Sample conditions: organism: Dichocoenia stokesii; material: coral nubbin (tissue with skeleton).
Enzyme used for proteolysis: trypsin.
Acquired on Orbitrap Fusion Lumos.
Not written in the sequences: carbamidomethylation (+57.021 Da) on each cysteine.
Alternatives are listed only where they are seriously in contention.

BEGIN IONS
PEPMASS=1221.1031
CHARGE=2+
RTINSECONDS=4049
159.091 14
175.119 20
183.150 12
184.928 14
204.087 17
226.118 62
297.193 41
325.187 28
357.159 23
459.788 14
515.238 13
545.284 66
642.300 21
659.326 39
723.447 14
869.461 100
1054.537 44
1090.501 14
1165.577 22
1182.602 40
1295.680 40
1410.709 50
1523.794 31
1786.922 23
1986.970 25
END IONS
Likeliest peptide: GPAVMAEDFLDIQGQPINPWSR
How sure: high, 99%
Close rivals: none found
Chemical formula: C109H165N29O33S; Intensity explained: 78%; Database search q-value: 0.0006; Residues whose order the peaks leave open: G1-A3, M5-F9, G14-Q15, P16-I17, P19-S21
Ion assignments: 159.091 [immonium W]; 175.119 [y1]; 226.118 [b3]; 297.193 [a4]; 325.187 [b4]; 545.284 [y4]; 642.300 [y5-NH3]; 659.326 [y5]; 869.461 [y7]; 1054.537 [y9]; 1165.577 [y10-NH3]; 1182.602 [y10]; 1295.680 [y11]; 1410.709 [y12]; 1523.794 [y13]